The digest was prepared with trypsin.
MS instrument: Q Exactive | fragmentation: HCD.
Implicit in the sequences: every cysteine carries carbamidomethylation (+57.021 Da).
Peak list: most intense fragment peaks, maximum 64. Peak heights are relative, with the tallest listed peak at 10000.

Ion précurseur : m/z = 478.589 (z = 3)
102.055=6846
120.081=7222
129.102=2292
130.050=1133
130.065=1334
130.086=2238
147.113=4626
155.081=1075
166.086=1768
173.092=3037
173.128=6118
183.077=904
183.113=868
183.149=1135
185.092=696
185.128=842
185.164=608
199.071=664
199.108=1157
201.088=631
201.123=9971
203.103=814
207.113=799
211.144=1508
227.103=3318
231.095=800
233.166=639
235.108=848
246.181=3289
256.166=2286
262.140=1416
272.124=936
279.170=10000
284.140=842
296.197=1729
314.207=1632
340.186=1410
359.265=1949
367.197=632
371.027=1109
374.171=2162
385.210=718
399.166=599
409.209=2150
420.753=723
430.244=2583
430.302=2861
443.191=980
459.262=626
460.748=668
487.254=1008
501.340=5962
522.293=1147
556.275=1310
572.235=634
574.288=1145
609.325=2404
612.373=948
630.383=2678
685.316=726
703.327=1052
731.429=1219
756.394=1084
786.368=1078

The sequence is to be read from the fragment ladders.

A precursor at m/z 478.589 with charge 3+ means a neutral mass of 1432.745 Da.

For the y series, read from the C-terminus and start from water plus a proton (19.018):
y1 147.113: +128.095 = K
y2 246.181: +99.068 = V
y3 359.265: +113.084 = L/I
y4 430.302: +71.037 = A
y5 501.340: +71.038 = A
y6 630.383: +129.043 = E
y7 731.429: +101.046 = T
From: last y ion; to: whole peptide (MH+); difference: 702.32 = residues not identified by this step

The b ions, taken from the N-terminus, build up from a proton (1.007):
b2 211.144: +210.137 = a gap consistent with L/I + P
b3 340.186: +129.042 = E
b4 487.254: +147.068 = F
b5 574.288: +87.034 = S
b6 703.327: +129.039 = E

These singly charged ions give only part of the sequence: <gap 210.137>EFSETEAALVK. L stands for leucine or isoleucine, which have the same mass.

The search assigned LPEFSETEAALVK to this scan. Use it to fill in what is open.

Gap 210.137 -> LP (210.137)
Peptide mass: 1432.745 Da (calculated).

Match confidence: 0.99
Peaks accounted for: y1 147.113, y2 246.181, y3 359.265, y4 430.302, y5 501.340, y6 630.383, y7 731.429, b2 211.144, b3 340.186, b4 487.254, b5 574.288, b6 703.327, y1-H2O 129.102, y1-NH3 130.086, y6-H2O 612.373, b5-H2O 556.275, b6-H2O 685.316, b7-H2O 786.368, a2 183.149, a4 459.262, internal AAL 256.166, internal EAA 272.124, internal PEF 374.171, internal EAAL 385.210, imm. E 102.055, imm. F 120.081
Probably co-isolated: EAFSLFDK, 2+, precursor 478.74. Ions: b2 201.088, y2 262.140, y3 409.209, y4 522.293, y5 609.325, y6 756.394